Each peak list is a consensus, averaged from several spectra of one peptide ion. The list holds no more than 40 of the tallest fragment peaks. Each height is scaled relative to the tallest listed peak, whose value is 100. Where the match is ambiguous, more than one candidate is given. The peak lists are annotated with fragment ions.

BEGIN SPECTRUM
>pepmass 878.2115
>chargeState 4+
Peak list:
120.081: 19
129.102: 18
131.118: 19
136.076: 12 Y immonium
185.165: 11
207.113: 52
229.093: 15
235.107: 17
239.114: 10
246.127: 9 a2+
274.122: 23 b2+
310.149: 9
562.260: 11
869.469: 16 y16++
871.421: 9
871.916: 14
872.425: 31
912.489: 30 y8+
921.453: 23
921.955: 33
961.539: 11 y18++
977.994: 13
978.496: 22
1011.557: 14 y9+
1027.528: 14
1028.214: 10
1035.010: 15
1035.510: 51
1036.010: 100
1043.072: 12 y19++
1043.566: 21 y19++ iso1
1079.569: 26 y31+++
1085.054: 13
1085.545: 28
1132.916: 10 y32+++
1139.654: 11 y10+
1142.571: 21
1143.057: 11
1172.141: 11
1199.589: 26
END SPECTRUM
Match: IC[+57.0215]GVC[+57.0215]TGVHALASVYAIEDAIGIKVPDNANIIR (0.90)
Modifications: carbamidomethylation on C2 and carbamidomethylation on C5
Molecular formula: C153H253N43O47S2
Protein match: Hydrogenase-1 large chain (hyaB, P0ACD8)

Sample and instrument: Sample source (organism): Escherichia coli. Ions fragmented via HCD.